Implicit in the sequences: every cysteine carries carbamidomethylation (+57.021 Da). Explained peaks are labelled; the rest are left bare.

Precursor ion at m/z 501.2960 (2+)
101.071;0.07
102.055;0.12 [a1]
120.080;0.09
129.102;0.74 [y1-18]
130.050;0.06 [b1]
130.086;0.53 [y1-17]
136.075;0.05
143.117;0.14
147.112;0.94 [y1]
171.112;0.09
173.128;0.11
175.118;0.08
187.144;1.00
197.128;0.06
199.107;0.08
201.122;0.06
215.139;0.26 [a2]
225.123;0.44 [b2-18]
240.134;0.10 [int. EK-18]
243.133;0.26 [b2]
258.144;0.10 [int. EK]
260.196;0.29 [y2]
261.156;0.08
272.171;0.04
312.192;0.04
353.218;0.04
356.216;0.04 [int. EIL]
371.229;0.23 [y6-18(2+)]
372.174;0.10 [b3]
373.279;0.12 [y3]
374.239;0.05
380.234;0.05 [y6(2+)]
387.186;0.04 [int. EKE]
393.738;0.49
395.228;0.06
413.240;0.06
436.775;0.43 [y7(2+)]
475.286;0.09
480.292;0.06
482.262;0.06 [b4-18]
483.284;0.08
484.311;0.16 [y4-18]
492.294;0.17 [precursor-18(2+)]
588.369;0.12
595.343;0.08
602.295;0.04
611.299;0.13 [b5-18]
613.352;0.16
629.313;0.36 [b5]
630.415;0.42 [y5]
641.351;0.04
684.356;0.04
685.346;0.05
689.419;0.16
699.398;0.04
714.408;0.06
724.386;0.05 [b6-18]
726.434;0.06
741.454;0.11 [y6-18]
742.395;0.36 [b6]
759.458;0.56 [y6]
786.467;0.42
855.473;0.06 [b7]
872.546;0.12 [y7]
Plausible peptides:
#1 [Acetyl]-SLEKEILK (prob. 99%)
Modified residues: acetylation on the N-terminus; Elemental formula: C45H80N10O15; Theoretical neutral mass: 1000.5805 Da; Intensity explained: 64%
Further peaks fit a co-eluting peptide: TLPTLTLNK (2+, m/z 500.81): y2 261.156, b3 312.192, y3 374.239, b4 413.240, y4 475.286, y5 588.369, y6 689.419, y7 786.467

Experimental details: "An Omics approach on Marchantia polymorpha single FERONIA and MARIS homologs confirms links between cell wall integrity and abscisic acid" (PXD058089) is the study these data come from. The analysed material came from Marchantia polymorpha. Sample details: run type: fraction series; material: thallus with rhizoids; pooled conditions: Tak-1, Tak-2, Mpfer-1, Mpmri-1; extract: strong cation exchange fractionation; fraction: SCX fraction 5. The protease used was trypsin. Fragmentation: HCD; instrument: Q Exactive Plus.